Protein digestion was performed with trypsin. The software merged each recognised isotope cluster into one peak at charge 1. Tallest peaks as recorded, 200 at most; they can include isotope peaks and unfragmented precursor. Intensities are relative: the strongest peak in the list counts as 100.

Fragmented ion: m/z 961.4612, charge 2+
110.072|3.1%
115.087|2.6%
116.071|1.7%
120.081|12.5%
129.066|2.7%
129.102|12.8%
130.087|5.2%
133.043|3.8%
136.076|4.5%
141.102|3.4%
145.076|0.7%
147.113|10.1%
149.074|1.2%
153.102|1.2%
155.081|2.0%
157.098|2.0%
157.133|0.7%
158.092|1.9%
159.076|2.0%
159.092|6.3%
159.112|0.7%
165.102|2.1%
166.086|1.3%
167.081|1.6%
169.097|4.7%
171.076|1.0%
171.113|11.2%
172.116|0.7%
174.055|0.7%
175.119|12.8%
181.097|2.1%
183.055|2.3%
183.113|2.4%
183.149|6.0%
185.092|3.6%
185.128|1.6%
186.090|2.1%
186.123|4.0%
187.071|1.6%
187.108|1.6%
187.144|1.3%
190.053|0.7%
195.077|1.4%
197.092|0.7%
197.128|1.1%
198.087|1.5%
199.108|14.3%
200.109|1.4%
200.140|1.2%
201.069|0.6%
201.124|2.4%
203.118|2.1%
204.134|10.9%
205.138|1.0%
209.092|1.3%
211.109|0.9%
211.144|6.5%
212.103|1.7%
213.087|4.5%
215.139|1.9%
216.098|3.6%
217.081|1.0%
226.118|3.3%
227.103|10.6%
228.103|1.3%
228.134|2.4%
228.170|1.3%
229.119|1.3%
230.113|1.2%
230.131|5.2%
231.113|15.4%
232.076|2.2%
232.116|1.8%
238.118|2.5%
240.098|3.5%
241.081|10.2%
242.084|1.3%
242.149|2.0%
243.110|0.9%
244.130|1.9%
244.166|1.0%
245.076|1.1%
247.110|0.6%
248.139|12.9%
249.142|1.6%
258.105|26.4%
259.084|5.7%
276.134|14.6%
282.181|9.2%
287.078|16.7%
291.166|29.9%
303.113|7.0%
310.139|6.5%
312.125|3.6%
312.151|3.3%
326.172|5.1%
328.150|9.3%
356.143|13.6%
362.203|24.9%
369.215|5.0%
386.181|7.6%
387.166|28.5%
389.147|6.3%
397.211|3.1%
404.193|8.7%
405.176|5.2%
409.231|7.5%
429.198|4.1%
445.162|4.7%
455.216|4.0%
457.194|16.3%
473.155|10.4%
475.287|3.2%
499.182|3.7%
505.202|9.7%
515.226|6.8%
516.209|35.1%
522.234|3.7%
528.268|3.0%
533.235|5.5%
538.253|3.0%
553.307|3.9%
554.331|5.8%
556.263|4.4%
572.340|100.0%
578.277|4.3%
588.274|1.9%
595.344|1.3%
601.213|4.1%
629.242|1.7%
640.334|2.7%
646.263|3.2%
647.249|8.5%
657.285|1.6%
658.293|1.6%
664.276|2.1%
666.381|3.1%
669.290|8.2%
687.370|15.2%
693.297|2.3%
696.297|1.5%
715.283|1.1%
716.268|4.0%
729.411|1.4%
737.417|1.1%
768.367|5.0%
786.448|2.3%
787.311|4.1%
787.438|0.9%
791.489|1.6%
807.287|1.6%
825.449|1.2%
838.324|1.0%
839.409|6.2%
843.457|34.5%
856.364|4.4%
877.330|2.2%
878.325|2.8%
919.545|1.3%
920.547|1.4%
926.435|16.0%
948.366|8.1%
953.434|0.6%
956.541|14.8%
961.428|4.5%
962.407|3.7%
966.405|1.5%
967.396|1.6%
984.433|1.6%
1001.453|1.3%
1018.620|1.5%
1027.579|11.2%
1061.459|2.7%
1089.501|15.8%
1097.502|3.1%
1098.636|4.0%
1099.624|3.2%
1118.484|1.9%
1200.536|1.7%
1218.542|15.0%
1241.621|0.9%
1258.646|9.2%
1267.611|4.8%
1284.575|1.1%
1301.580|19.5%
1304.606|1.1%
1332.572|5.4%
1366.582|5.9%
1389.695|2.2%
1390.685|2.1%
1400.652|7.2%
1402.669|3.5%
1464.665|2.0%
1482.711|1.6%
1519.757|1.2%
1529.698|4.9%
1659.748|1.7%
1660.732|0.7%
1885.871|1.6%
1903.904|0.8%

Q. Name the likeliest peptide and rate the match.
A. QFQEMC(cam)AAIGVDPLASGK
ID confidence: confident

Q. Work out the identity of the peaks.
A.
147.113,y1
204.134,y2
291.166,y3
362.203,y4
475.287,y5
572.340,y6
687.370,y7
843.457,y9
956.541,y10
1027.579,y11
1258.646,y13
1389.695,y14
276.134,b2
404.193,b3
533.235,b4
664.276,b5
129.102,y1-H2O
130.087,y1-NH3
186.123,y2-H2O
187.108,y2-NH3
554.331,y6-H2O
825.449,y9-H2O
1241.621,y13-NH3
386.181,b3-H2O
387.166,b3-NH3
515.226,b4-H2O
516.209,b4-NH3
646.263,b5-H2O
647.249,b5-NH3
807.287,b6-NH3
877.330,b7-H2O
878.325,b7-NH3
948.366,b8-H2O
1061.459,b9-H2O
1118.484,b10-H2O
1332.572,b12-H2O
248.139,a2
157.098,GV internal
157.133,AI-CO internal
159.076,AS internal
171.113,IG internal
183.149,PL-CO internal
185.092,DP-CO internal
185.128,AI internal
198.087,ASG-H2O internal
211.144,PL internal
213.087,DP internal
216.098,ASG internal
232.076,C(cam)A internal
242.149,AIG internal
282.181,PLA internal
303.113,C(cam)AA internal
326.172,DPL internal
369.215,PLAS internal
389.147,QEM internal
397.211,DPLA internal
405.176,FQE internal
120.081,F immonium
133.043,C(cam) immonium
172.116,IG internal isotope
205.138,y2 isotope
249.142,a2 isotope

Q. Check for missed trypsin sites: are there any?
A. There are none.